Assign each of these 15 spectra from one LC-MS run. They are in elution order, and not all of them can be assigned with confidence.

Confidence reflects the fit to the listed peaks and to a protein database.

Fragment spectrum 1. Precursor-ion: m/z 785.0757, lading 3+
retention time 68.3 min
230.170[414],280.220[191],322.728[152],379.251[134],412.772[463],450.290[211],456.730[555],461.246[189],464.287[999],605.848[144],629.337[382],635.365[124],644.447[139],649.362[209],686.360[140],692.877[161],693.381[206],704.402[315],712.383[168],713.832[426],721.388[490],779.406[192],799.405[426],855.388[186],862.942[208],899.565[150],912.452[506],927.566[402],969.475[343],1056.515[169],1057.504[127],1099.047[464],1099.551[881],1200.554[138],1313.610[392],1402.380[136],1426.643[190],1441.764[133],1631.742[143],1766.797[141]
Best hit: (+229.16)-K(+229.16)GP(+15.99)P(+15.99)GP(+15.99)P(+15.99)GSSGP(+15.99)P(+15.99)GPAGATGR - medium
Measured neutral mass: 2352.205 Da
Assignments: 461.246 -> y5; 629.337 -> y7; 686.360 -> y8; 799.405 -> y9; 912.452 -> y10; 456.730 -> y10++; 969.475 -> y11; 1056.515 -> y12; 1200.554 -> y14; 1313.610 -> y15; 1426.643 -> y16; 713.832 -> y16++; 855.388 -> y19++; 1766.797 -> y20; 644.447 -> b2; 322.728 -> b2++; 379.251 -> b3++; 927.566 -> b5; 464.287 -> b5++; 605.848 -> b8++; 649.362 -> b9++; 692.877 -> b10++; 1441.764 -> b11; 721.388 -> b11++; 862.942 -> b14++; 712.383 -> b11-H2O++; 899.565 -> a5; 779.406 -> precursor-NH3+++; 230.170 -> cleaved tag; 693.381 -> b10++ iso1

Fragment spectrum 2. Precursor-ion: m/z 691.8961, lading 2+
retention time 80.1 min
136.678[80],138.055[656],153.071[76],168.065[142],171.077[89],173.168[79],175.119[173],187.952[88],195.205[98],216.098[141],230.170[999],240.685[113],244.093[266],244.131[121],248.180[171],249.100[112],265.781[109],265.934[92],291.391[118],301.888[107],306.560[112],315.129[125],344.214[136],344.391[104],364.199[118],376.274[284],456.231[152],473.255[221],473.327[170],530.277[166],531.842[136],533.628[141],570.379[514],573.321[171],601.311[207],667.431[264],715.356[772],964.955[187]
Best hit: (+229.16)-NEGAGGPPPK(+229.16) at M+1 - high
Intensity explained: 54%; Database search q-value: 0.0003; Protein match: MICAL-like protein 2 (MICALL2, Q8IY33); Protein positions: 165-174; Measured neutral mass: 1381.778 Da (M+1 peak)
Assignments: 376.274 -> y1; 473.327 -> y2; 570.379 -> y3; 667.431 -> y4; 344.214 -> b1; 473.255 -> b2; 530.277 -> b3; 601.311 -> b4; 715.356 -> b6; 456.231 -> b2-NH3; 573.321 -> a4; 315.129 -> internal-EGAG; 230.170 -> cleaved tag

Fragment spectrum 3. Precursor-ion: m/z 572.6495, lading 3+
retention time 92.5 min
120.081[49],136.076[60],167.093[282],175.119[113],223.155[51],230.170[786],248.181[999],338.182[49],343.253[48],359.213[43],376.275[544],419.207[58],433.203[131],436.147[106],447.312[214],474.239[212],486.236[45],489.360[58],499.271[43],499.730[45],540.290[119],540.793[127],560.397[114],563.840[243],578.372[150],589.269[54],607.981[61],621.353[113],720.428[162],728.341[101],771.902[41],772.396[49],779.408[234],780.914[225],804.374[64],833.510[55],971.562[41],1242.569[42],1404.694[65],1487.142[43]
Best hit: (+229.16)-EDDRHLC(+57.02)LAK(+229.16) at M+1 - high
Intensity explained: 46%; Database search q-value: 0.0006; Protein match: Olfactomedin-like protein 3 (OLFML3, Q9NRN5); Protein positions: 291-300; Measured neutral mass: 1714.927 Da (M+1 peak)
Assignments: 376.275 -> y1; 447.312 -> y2; 560.397 -> y3; 720.428 -> y4; 833.510 -> y5; 563.840 -> y7++; 621.353 -> y8++; 359.213 -> b1; 474.239 -> b2; 589.269 -> b3; 728.341 -> b4-NH3; 433.203 -> b5-NH3++; 230.170 -> cleaved tag

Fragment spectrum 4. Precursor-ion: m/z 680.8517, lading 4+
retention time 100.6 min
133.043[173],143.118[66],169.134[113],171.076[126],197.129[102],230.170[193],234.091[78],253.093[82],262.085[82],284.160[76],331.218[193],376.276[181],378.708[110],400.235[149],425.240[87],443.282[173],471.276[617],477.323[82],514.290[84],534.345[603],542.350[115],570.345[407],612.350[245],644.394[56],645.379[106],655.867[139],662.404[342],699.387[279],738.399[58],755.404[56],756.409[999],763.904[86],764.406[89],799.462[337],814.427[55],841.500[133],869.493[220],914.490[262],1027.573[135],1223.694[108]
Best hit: (+229.16)-M(+15.99)SAVEGIC(+57.02)TSESPVIDHQGTK(+229.16) - fairly high
Intensity explained: 80%; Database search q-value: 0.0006; Protein match: Complement C5 (C5, P01031); Protein positions: 859-879; Measured neutral mass: 2719.378 Da
Assignments: 376.276 -> y1; 477.323 -> y2; 534.345 -> y3; 662.404 -> y4; 799.462 -> y5; 400.235 -> y5++; 914.490 -> y6; 1027.573 -> y7; 514.290 -> y7++; 1223.694 -> y9; 612.350 -> y9++; 655.867 -> y10++; 763.904 -> y12++; 814.427 -> y13++; 644.394 -> y4-H2O; 645.379 -> y4-NH3; 471.276 -> b3-CH4SO; 570.345 -> b4-CH4SO; 699.387 -> b5-CH4SO; 756.409 -> b6-CH4SO; 869.493 -> b7-CH4SO; 284.160 -> internal-SPV; 425.240 -> internal-PVID; 133.043 -> immonium C(cam); 230.170 -> cleaved tag; 764.406 -> y12++ iso1

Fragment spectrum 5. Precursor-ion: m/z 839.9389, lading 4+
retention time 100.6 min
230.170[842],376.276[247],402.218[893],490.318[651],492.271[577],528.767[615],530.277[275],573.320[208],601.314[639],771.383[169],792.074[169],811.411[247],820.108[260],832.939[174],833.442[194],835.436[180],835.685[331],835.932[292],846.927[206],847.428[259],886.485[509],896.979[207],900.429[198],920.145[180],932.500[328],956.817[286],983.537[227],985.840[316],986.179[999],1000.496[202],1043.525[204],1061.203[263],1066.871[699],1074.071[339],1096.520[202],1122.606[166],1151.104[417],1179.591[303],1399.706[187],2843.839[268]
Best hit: (+229.16)-GDAGAP(+15.99)GERGPP(+15.99)GLAGAP(+15.99)GLRGGAGPP(+15.99)GPEGGK(+229.16) - medium
Measured neutral mass: 3355.726 Da
Assignments: 376.276 -> y1; 490.318 -> y3; 886.485 -> y7; 983.537 -> y8; 492.271 -> y8++; 896.979 -> y18++; 932.500 -> y19++; 1074.071 -> y22++; 1122.606 -> y23++; 1151.104 -> y24++; 985.840 -> y31+++; 402.218 -> b2; 530.277 -> b4; 601.314 -> b5; 771.383 -> b7; 900.429 -> b8; 528.767 -> b9++; 811.411 -> b16++; 846.927 -> b17++; 792.074 -> b25+++; 1096.520 -> b10-NH3; 573.320 -> a5; 835.436 -> precursor-H2O++++; 835.685 -> precursor-NH3++++; 230.170 -> cleaved tag; 835.932 -> precursor-NH3++++ iso1; 847.428 -> b17++ iso1; 986.179 -> y31+++ iso1

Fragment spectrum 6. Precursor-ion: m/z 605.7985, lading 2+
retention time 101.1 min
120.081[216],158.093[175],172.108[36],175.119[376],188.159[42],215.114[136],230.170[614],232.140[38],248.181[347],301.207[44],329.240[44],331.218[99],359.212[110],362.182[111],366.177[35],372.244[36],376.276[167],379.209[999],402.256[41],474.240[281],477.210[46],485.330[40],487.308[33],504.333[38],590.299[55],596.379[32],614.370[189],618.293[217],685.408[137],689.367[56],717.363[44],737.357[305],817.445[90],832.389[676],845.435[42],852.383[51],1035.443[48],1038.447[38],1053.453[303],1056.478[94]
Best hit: (+229.16)-Q(+0.98)DGSVDFGR - high
Intensity explained: 71%; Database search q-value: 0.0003; Protein match: Fibrinogen beta chain (FGB, P02675); Protein positions: 286-294; Measured neutral mass: 1209.582 Da
Assignments: 175.119 -> y1; 232.140 -> y2; 379.209 -> y3; 737.357 -> y7; 852.383 -> y8; 359.212 -> b1; 474.240 -> b2; 618.293 -> b4; 717.363 -> b5; 832.389 -> b6; 158.093 -> y1-NH3; 215.114 -> y2-NH3; 362.182 -> y3-NH3; 477.210 -> y4-NH3; 331.218 -> a1; 590.299 -> a4; 689.367 -> a5; 120.081 -> immonium F; 230.170 -> cleaved tag

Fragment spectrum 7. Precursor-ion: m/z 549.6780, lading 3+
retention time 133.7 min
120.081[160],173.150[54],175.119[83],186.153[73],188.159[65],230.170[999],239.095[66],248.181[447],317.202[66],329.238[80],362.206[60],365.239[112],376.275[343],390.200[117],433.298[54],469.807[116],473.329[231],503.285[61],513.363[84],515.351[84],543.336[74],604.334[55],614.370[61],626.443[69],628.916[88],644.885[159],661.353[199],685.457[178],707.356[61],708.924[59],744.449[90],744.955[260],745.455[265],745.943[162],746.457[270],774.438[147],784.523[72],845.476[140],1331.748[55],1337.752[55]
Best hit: (+229.16)-C(+57.02)LTGLAVGLRK(+229.16) at M+1 - high
Intensity explained: 45%; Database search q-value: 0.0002; Protein match: Cytoskeleton-associated protein 5 (CKAP5, Q14008); Protein positions: 343-353; Measured neutral mass: 1646.012 Da (M+1 peak)
Assignments: 376.275 -> y1; 628.916 -> y10++; 390.200 -> b1; 503.285 -> b2; 604.334 -> b3; 661.353 -> b4; 774.438 -> b5; 845.476 -> b6; 515.351 -> y2-NH3; 685.457 -> y4-NH3; 784.523 -> y5-NH3; 362.206 -> a1; 543.336 -> precursor-H2O+++; 230.170 -> cleaved tag

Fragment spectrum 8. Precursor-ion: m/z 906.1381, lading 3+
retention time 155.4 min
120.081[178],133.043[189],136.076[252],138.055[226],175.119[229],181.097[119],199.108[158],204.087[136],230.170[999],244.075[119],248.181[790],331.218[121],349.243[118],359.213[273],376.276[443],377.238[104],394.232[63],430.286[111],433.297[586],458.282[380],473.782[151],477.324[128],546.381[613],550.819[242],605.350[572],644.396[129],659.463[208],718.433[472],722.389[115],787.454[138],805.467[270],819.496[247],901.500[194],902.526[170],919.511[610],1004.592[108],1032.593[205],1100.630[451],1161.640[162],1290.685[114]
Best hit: (+229.16)-EVFLSNLEETC(+57.02)PM(+15.99)TC(+57.02)ILGK(+229.16) at M+1 - fairly high or (+229.16)-EVFLSNLEETC(+57.02)P(+15.99)MTC(+57.02)ILGK(+229.16) at M+1 - very low
The site of the modification is ambiguous.
Intensity explained: 72%; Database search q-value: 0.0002; Protein match: Protein polybromo-1 (PBRM1, Q86U86); Protein positions: 1214-1232; Measured neutral mass: 2715.392 Da (M+1 peak)
Assignments, assuming the first: 376.276 -> y1; 433.297 -> y2; 546.381 -> y3; 659.463 -> y4; 819.496 -> y5; 359.213 -> b1; 458.282 -> b2; 605.350 -> b3; 718.433 -> b4; 805.467 -> b5; 919.511 -> b6; 1032.593 -> b7; 1161.640 -> b8; 1290.685 -> b9; 902.526 -> y6-H2O; 1100.630 -> y8-CH4SO; 787.454 -> b5-H2O; 901.500 -> b6-H2O; 331.218 -> a1; 430.286 -> a2; 1004.592 -> a7; 120.081 -> immonium F; 133.043 -> immonium C(cam); 230.170 -> cleaved tag

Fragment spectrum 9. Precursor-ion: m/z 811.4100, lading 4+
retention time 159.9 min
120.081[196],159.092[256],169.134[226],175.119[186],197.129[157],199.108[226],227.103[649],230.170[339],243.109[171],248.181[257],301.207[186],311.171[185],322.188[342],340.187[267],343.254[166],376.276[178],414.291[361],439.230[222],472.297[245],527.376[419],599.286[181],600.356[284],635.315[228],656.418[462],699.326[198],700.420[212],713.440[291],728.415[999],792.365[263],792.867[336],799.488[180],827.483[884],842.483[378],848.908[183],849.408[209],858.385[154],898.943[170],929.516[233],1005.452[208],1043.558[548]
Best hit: (+229.16)-ALLEGESNPEIVIWAEHVENM(+15.99)PSEFR at M+1 - medium or (+229.16)-ALLEGESNP(+15.99)EIVIWAEHVENMPSEFR at M+1 - very low
The site of the modification is ambiguous.
Protein match: Synemin (SYNM, O15061); Protein positions: 313-338; Measured neutral mass: 3241.611 Da (M+1 peak)
Assignments, assuming the first: 175.119 -> y1; 322.188 -> y2; 635.315 -> y5; 301.207 -> b1; 414.291 -> b2; 527.376 -> b3; 656.418 -> b4; 713.440 -> b5; 842.483 -> b6; 929.516 -> b7; 1043.558 -> b8; 340.187 -> internal-PEI; 120.081 -> immonium F; 159.092 -> immonium W; 230.170 -> cleaved tag

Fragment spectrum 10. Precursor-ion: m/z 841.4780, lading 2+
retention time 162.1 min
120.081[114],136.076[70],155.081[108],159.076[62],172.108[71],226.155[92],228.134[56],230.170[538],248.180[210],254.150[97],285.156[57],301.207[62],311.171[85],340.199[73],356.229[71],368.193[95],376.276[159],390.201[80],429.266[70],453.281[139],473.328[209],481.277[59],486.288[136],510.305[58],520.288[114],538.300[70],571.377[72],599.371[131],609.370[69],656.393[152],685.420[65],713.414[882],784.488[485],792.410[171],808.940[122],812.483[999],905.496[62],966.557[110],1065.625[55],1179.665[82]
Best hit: (+229.16)-AGAGLGGVPGVGGLGVSAG - high
Intensity explained: 71%; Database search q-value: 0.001; Protein match: Elastin (ELN, P15502); Protein positions: 108-126; Measured neutral mass: 1680.941 Da
Assignments: 390.201 -> y5; 301.207 -> b1; 429.266 -> b3; 486.288 -> b4; 599.371 -> b5; 656.393 -> b6; 713.414 -> b7; 812.483 -> b8; 966.557 -> b10; 1065.625 -> b11; 1179.665 -> b13; 571.377 -> a5; 685.420 -> a7; 784.488 -> a8; 155.081 -> internal-PG; 159.076 -> internal-SA; 228.134 -> internal-GLG; 254.150 -> internal-GVP; 285.156 -> internal-GLGG; 311.171 -> internal-GGVP; 368.193 -> internal-PGVGG; 481.277 -> internal-PGVGGL; 230.170 -> cleaved tag

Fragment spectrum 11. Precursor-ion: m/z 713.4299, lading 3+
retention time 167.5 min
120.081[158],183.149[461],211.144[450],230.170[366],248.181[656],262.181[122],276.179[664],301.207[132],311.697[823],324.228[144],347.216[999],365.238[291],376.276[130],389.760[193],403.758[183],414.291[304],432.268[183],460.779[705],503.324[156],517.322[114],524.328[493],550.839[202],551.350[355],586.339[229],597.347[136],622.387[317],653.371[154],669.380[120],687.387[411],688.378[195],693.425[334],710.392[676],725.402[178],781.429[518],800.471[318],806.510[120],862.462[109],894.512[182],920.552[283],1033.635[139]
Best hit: not identified
Measured neutral mass: 2137.268 Da

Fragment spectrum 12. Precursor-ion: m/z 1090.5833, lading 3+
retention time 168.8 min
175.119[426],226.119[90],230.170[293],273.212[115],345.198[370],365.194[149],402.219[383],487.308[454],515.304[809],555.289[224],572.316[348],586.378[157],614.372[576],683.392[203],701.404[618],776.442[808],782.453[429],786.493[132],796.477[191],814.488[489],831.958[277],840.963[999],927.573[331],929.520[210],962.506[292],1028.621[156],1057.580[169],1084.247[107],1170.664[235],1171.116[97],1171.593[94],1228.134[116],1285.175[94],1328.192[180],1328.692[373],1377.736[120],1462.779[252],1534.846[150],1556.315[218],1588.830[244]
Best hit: (+229.16)-DGLVSLLTTSEGADEPQRLQFPLPTAQR at M+1 - high
Intensity explained: 94%; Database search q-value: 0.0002; Protein match: Galactokinase (GALK1, P51570); Protein positions: 70-97; Measured neutral mass: 3268.728 Da (M+1 peak)
Assignments: 175.119 -> y1; 572.316 -> y5; 782.453 -> y7; 929.520 -> y8; 1057.580 -> y9; 1170.664 -> y10; 776.442 -> y13++; 840.963 -> y14++; 962.506 -> y17++; 1171.593 -> y21++; 1228.134 -> y22++; 1328.192 -> y24++; 1377.736 -> y25++; 1462.779 -> y27++; 345.198 -> b1; 402.219 -> b2; 515.304 -> b3; 614.372 -> b4; 701.404 -> b5; 814.488 -> b6; 927.573 -> b7; 1028.621 -> b8; 1588.830 -> b14; 555.289 -> y5-NH3; 1534.846 -> y13-NH3; 831.958 -> y14-H2O++; 683.392 -> b5-H2O; 796.477 -> b6-H2O; 487.308 -> a3; 586.378 -> a4; 786.493 -> a6; 1084.247 -> precursor-H2O+++; 226.119 -> internal-PQ; 230.170 -> cleaved tag; 1328.692 -> y24++ iso1

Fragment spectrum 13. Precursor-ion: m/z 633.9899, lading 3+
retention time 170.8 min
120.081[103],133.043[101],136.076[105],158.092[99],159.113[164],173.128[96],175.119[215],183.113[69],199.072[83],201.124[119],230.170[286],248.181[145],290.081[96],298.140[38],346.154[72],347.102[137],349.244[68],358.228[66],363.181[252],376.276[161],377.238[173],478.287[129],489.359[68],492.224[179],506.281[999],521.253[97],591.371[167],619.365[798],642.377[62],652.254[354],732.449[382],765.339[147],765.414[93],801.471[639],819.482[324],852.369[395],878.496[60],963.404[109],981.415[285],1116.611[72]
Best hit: (+229.16)-FEILSVESLC(+57.02)EGMR at M+1 - high
Intensity explained: 86%; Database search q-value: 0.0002; Protein match: Protein RRP5 homolog (PDCD11, Q14690); Protein positions: 72-85; Measured neutral mass: 1898.948 Da (M+1 peak)
Assignments: 175.119 -> y1; 363.181 -> y3; 492.224 -> y4; 652.254 -> y5; 765.339 -> y6; 852.369 -> y7; 981.415 -> y8; 377.238 -> b1; 506.281 -> b2; 619.365 -> b3; 732.449 -> b4; 819.482 -> b5; 158.092 -> y1-NH3; 346.154 -> y3-NH3; 963.404 -> y8-H2O; 801.471 -> b5-H2O; 1116.611 -> b8-H2O; 349.244 -> a1; 478.287 -> a2; 591.371 -> a3; 173.128 -> internal-LS-CO; 183.113 -> internal-LS-H2O; 201.124 -> internal-LS; 290.081 -> internal-C(+57.02)E; 347.102 -> internal-C(+57.02)EG; 120.081 -> immonium F; 133.043 -> immonium C(cam); 230.170 -> cleaved tag

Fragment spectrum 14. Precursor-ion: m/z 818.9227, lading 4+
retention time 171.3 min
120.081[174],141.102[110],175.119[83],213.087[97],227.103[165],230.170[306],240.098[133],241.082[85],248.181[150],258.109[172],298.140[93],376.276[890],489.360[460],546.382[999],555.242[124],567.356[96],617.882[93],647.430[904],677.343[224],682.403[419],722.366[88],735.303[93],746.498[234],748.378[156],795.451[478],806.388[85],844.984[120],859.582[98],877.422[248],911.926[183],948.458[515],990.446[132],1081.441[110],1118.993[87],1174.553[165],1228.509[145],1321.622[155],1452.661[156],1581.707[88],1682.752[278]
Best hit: (+229.16)-K(+229.16)LQTGFTEPEVLQ(+0.98)IFC(+57.02)DTC(+57.02)EAVAR at M+1 - medium or (+229.16)-K(+229.16)LQTGFTEPEVLQIFC(+57.02)DTC(+57.02)EAVAR at M+2 - very low
A deamidated peptide is hard to tell from a heavier isotope of the unmodified one.
Protein match: BMP-2-inducible protein kinase (BMP2K, Q9NSY1); Protein positions: 145-168; Measured neutral mass: 3271.662 Da (M+1 peak)
Assignments, assuming the first: 175.119 -> y1; 806.388 -> y7; 1081.441 -> y9; 1228.509 -> y10; 567.356 -> b6++; 617.882 -> b7++; 682.403 -> b8++; 795.451 -> b10++; 844.984 -> b11++; 120.081 -> immonium F; 230.170 -> cleaved tag

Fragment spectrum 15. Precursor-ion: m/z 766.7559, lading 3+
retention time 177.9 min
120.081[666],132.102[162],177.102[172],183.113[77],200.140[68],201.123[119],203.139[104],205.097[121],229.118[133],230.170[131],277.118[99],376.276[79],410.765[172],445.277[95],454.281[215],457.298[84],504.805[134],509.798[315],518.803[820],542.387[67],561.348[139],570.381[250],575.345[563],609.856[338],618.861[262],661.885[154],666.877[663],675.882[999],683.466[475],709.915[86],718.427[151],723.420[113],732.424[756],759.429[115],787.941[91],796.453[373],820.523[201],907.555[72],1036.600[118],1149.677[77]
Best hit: (+229.16)-LNLIHSEISNLAGFEVEAI - high
Intensity explained: 92%; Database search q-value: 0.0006; Protein match: Isoform 2 of Core histone macro-H2A.1 (MACROH2A1, O75367-1); Protein positions: 197-215; Measured neutral mass: 2297.246 Da
Assignments: 132.102 -> y1; 203.139 -> y2; 457.298 -> b2; 570.381 -> b3; 683.466 -> b4; 820.523 -> b5; 410.765 -> b5++; 907.555 -> b6; 454.281 -> b6++; 1036.600 -> b7; 518.803 -> b7++; 1149.677 -> b8; 575.345 -> b8++; 618.861 -> b9++; 675.882 -> b10++; 732.424 -> b11++; 796.453 -> b13++; 445.277 -> b6-H2O++; 509.798 -> b7-H2O++; 609.856 -> b9-H2O++; 666.877 -> b10-H2O++; 723.420 -> b11-H2O++; 759.429 -> b12-NH3++; 787.941 -> b13-NH3++; 542.387 -> a3; 177.102 -> internal-GF-CO; 183.113 -> internal-IS-H2O; 201.123 -> internal-IS; 205.097 -> internal-GF; 229.118 -> internal-EV; 277.118 -> internal-FE; 120.081 -> immonium F; 230.170 -> cleaved tag

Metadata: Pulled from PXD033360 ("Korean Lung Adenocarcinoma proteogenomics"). The sample comes from Homo sapiens. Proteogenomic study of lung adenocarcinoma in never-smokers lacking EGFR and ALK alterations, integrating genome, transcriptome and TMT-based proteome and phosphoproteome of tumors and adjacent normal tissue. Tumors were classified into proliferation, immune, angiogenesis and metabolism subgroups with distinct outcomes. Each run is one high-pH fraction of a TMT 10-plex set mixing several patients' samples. Sample details: material: lung tissue; clinical group: never-smoker lung adenocarcinoma without EGFR or ALK alteration; extract: tryptic peptides, high-pH reversed-phase fraction, global proteome; fraction: 4. The proteins underwent trypsin digestion. MS instrument: Q Exactive | fragmentation: HCD.